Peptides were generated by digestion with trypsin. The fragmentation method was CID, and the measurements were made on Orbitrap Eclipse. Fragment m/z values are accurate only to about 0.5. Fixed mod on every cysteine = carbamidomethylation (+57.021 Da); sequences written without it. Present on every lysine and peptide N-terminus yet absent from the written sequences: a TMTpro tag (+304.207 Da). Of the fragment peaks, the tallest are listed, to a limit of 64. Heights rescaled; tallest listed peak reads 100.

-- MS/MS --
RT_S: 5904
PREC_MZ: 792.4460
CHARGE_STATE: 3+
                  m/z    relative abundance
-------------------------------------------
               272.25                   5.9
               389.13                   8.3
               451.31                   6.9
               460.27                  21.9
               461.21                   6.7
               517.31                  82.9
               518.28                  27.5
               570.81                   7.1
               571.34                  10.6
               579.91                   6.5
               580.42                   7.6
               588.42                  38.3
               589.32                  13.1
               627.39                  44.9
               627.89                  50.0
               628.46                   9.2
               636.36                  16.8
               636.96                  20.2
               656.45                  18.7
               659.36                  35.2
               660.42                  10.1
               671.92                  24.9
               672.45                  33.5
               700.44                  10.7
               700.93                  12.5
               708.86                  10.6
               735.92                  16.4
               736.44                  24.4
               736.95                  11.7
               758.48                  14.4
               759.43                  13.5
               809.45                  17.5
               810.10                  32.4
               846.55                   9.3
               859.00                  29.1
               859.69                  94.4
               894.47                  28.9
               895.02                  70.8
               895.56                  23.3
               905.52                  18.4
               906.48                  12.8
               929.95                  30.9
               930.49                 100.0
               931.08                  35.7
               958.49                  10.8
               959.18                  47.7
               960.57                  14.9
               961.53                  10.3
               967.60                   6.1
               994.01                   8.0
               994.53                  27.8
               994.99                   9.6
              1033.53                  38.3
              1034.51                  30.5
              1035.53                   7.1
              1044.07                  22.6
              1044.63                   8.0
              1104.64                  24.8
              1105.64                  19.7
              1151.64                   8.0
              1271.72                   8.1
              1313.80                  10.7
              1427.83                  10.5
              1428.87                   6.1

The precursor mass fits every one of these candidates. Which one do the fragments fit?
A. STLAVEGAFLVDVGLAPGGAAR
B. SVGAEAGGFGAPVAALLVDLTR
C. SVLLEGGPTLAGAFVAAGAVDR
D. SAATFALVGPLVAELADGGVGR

C = SVLLEGGPTLAGAFVAAGAVDR. Matched b and y ions: 4 for A, 1 for B, 14 for C and 1 for D.

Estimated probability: 0.99
Fragment assignments: {"y3 +VDR": 389.13, "y4 +A": 460.27, "y5 +G": 517.31, "y6 +A": 588.42, "y7 +A": 659.36, "y8 +V": 758.48, "y9 +F": 905.52, "y11 +GA": 1033.53, "y12 +A": 1104.64, "y15(2+) +PTL": 708.86, "b5": 846.55, "b7 +GG": 960.57, "b9(2+) +PT": 579.91, "b10 +L": 1271.72, "b10(2+)": 636.36, "b11(2+) +A": 671.92, "b13(2+) +GA": 735.92, "b14(2+) +F": 809.45, "b15(2+) +V": 859.00, "b16(2+) +A": 894.47, "b17(2+) +A": 930.49, "b19(2+) +GA": 994.53, "b20(2+) +V": 1044.07, "y2-18": 272.25, "y6-17": 571.34, "y10-18 or b18(2+)": 958.49, "y4 iso1": 461.21, "y5 iso1": 518.28, "y6 iso1": 589.32, "y7 iso1": 660.42, "y9 iso1": 906.48, "b7 iso1": 961.53, "y11 iso1": 1034.51, "y12 iso1": 1105.64}